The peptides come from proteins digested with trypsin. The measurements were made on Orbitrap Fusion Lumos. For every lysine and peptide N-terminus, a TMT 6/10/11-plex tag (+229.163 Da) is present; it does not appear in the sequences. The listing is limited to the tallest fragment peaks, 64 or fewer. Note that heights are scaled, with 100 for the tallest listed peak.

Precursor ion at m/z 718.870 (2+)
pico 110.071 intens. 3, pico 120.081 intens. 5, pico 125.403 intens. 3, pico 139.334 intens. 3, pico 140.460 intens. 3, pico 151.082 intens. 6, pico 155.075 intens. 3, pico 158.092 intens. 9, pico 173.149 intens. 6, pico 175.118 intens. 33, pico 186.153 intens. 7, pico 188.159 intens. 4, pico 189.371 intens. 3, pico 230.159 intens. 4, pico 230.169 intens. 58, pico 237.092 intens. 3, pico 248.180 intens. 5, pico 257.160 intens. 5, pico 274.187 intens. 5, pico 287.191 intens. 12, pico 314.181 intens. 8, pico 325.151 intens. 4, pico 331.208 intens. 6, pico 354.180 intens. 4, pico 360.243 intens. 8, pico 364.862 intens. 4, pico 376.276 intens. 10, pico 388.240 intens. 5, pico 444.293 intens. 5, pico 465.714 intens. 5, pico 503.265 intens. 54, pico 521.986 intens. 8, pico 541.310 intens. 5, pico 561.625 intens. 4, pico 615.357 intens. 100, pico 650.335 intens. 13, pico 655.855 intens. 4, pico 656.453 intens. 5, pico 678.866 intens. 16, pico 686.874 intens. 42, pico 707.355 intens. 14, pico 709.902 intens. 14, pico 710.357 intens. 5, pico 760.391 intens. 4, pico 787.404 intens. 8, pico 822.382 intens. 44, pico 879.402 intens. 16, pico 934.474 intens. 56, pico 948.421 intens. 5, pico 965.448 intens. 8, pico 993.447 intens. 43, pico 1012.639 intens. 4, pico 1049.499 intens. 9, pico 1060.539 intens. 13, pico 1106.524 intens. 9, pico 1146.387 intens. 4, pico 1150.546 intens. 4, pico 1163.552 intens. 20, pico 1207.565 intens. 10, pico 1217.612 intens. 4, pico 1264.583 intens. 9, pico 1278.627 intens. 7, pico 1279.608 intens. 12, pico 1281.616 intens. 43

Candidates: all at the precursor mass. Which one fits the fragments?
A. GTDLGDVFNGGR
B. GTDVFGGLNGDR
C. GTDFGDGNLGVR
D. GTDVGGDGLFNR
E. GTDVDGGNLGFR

C, that is, GTDFGDGNLGVR. Matches (b and y ions) = 7 for A, 7 for B, 19 for C, 7 for D and 7 for E.

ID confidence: confident, 99%
What each peak is:
y6 615.357
whole tag 230.169
y9 934.474
b3 503.265
b6 822.382
b8 993.447
y1 175.118
b10 1163.552
b7 879.402
b5 707.355
b4 650.335
b1 287.191
y1-NH3 158.092
y10 1049.499
b9 1106.524
a8 965.448
y8 787.404
y3-NH3 314.181
a2 360.243
y3 331.208
immonium F 120.081
y5-NH3 541.310
y2-NH3 257.160
y4 444.293
prec-NH3(2+) 710.357
y2 274.187
b2 388.240
y11 1150.546